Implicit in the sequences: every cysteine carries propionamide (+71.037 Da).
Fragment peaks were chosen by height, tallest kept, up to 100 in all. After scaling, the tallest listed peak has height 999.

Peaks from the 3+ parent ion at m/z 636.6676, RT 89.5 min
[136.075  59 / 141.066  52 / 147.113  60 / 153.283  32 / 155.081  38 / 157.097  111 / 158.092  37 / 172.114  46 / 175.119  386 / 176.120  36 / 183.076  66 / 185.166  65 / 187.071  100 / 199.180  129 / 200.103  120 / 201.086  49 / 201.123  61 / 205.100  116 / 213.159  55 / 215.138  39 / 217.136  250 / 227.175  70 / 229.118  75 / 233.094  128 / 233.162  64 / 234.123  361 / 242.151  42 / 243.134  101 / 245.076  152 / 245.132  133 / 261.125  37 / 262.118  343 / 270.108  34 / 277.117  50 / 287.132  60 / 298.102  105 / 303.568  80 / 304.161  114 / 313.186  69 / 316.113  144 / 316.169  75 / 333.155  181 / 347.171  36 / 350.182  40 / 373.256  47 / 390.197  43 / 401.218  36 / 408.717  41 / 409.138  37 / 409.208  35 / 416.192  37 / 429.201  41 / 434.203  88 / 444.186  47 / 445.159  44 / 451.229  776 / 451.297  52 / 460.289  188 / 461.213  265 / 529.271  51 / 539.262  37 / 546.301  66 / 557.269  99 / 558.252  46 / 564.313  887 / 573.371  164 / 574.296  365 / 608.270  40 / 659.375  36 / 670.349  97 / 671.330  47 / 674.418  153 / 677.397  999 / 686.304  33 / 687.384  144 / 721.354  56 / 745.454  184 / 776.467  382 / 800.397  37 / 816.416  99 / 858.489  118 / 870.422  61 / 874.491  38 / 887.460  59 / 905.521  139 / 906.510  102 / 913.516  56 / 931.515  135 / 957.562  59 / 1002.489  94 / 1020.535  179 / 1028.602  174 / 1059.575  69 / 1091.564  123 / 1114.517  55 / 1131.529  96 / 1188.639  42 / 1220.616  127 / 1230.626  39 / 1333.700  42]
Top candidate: NFAQIIEADEVLLFER picked at isotope +1, 90%
Modifications: none
Chemical formula: C87H135N21O27
Cleavages seen: 14 of 15
Identified fragments:
y1 175.119
y2 304.161
y3 451.229
y4 564.313
y5 677.397
y6 776.467
y8 1020.535
y9 1091.564
y10 1220.616
y11 1333.700
b2 262.118
b3 333.155
b4 461.213
b5 574.296
b6 687.384
b7 816.416
b8 887.460
b9 1002.489
b10 1131.529
y1-NH3 158.092
y2-NH3 287.132
y3-NH3 434.203
y4-H2O 546.301
b4-NH3 444.186
b5-NH3 557.269
b6-NH3 670.349
a2 234.123
int EA-H2O 183.076
int VL-CO 185.166
int AD 187.071
int II-CO 199.180
int AQ 200.103
int EA 201.086
int EV-CO 201.123
int VL 213.159
int IE-CO 215.138
int II 227.175
int EV 229.118
int QI 242.151
int IE 243.134
int DE 245.076
int FE 277.117
int EAD-H2O 298.102
int AQI 313.186
int EAD 316.113
int FAQ 347.171
int EADE 445.159
y1 13C 176.120
Probably co-isolated: TMVEFLEQGEATLSVVR, 3+, precursor 637.00. Ions: b2 233.094, y3 373.256, y4 460.289, y5 573.371, b5 608.270, y6 674.418, b6 721.354, y7 745.454, y9 931.515, y10 1059.575

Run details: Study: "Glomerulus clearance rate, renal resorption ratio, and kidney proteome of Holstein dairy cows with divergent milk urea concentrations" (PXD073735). organism=Bos taurus. Experimental condition: strain: German Holstein; material: kidney cortex and medulla; medium: total mixed ration, 15% crude protein. Digestion protease: trypsin. MS used: Q Exactive HF.